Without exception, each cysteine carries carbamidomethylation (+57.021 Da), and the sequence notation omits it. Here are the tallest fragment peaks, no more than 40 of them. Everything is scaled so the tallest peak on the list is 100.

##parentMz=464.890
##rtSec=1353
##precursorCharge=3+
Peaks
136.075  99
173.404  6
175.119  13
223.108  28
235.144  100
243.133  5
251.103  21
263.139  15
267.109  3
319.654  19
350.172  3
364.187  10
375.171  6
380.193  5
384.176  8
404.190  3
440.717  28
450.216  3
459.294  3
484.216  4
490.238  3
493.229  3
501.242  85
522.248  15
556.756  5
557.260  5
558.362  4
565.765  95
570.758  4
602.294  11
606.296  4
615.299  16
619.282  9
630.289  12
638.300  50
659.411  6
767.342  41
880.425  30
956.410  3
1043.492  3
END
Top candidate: YVSYLQ(deam)HPNDR [0.99]
PTMs: deamidation on Q6 | Chemical formula: C62H89N17O20 | Theoretical neutral mass: 1391.6470 Da | Intensity explained: 92% | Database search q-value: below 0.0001
Fragment annotation: 136.08 = immonium Y; 175.12 = y(1)+; 223.11 = internal SY-CO; 235.14 = a(2)+; 243.13 = internal LQ(deam); 251.10 = internal SY; 263.14 = b(2)+; 267.11 = internal Q(deam)H; 319.65 = y(5)++; 350.17 = b(3)+; 364.19 = internal SYL; 375.17 = y(6)-H2O++; 380.19 = internal LQ(deam)H; 384.18 = y(6)++; 404.19 = y(3)+; 440.72 = y(7)++; 484.22 = y(4)-NH3+; 493.23 = internal SYLQ(deam); 501.24 = y(4)+; 522.25 = y(8)++; 556.76 = y(9)-H2O++; 557.26 = y(9)-H2O++ M+1; 565.77 = y(9)++; 606.30 = y(10)-H2O++; 615.30 = y(10)++; 638.30 = y(5)+; 767.34 = y(6)+; 880.43 = y(7)+; 1043.49 = y(8)+

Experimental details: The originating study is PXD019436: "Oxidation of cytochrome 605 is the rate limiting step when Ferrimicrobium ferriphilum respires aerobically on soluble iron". organism=Ferrimicrobium acidiphilum DSM 19497. Experimental condition: strain: DSM 19497; material: cells. Proteins were digested with trypsin. Acquisition details: instrument Orbitrap Fusion, fragmentation HCD.